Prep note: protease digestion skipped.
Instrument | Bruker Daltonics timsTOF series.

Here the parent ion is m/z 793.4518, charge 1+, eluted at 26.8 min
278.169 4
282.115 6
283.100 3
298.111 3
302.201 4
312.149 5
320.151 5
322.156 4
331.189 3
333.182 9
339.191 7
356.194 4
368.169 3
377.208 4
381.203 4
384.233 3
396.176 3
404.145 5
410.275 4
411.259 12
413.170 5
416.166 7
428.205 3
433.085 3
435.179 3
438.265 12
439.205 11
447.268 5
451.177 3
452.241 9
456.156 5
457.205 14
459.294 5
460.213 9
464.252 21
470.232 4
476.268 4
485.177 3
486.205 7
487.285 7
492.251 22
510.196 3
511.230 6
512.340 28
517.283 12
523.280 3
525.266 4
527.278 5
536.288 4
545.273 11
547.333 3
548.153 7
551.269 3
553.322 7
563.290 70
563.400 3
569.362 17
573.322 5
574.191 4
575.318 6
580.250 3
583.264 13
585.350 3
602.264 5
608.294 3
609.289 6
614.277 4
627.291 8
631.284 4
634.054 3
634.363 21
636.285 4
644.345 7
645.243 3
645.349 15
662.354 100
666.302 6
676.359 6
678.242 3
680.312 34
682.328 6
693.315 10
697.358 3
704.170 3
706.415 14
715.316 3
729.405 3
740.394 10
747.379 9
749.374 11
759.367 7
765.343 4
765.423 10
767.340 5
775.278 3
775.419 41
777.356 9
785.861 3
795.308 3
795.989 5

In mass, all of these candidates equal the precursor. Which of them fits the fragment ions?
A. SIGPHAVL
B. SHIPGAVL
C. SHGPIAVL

Answer: C, SHGPIAVL. b and y ions with a match: 5 for A, 6 for B and 8 for C.

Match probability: 99%
Annotation:
ion	m/z
b7	662.354
b6	563.290
precursor-18	775.419
y5	512.340
b5	492.251
a5	464.252
a7	634.363
y6	569.362
y7	706.415
b6-18	545.273
b7-18	644.345
b3	282.115
y3	302.201